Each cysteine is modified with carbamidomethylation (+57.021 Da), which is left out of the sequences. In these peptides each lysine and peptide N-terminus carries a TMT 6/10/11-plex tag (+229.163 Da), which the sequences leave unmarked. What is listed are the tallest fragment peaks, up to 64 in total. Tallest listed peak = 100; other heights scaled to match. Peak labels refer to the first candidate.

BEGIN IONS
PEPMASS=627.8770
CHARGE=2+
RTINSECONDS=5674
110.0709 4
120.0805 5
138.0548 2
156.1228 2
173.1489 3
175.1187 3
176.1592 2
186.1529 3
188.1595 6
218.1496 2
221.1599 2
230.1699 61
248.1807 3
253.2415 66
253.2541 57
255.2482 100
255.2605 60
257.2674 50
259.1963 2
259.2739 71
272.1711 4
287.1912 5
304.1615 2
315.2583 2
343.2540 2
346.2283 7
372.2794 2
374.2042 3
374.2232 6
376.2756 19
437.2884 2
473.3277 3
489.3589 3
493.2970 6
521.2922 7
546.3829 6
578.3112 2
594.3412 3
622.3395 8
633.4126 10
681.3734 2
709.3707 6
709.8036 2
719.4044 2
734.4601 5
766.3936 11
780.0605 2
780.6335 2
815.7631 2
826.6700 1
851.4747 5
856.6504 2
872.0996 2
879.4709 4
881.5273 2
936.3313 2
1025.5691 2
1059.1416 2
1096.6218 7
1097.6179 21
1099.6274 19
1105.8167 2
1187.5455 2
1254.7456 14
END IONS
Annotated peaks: 120.0805: imm F | 230.1699: tag ion | 259.1963: a1 | 287.1912: b1 | 346.2283: a2 | 374.2232: b2 | 376.2756: y1 | 489.3589: y2 | 493.2970: a3 | 521.2922: b3 | 546.3829: y3 | 594.3412: a4 | 622.3395: b4 | 633.4126: y4 | 681.3734: a5 | 709.3707: b5 | 734.4601: y5 | 766.3936: b6 | 879.4709: b7 | 881.5273: y6 | 1254.7456: prec
Best candidate: GSFTSGLK (prob. 0.99)
Theoretical neutral mass: 1253.7385 Da
Precursor mass error: +0.7 ppm
Intensity explained: 26%
Bond coverage: 7 of 7
Protein: Succinate--CoA ligase [ADP-forming] subunit beta, mitochondrial (MGAL_10B061959, A0A8B6DSZ3)
Location: 118-125
Species: Mytilus galloprovincialis
Observed mass: 1253.739 Da
Stretches of unproven order: none

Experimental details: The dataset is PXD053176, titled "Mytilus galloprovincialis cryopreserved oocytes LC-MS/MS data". Source species: Mytilus galloprovincialis. Sample conditions: material: oocytes; multiplexed conditions: seawater control, DMSO 1.5 M, ethylene glycol 1.5 M, each cryoprotectant with flash freezing or monitored slow freezing; fraction: 6. Enzyme used for proteolysis: trypsin. The mass spectrometer used for acquisition was LTQ Orbitrap Elite.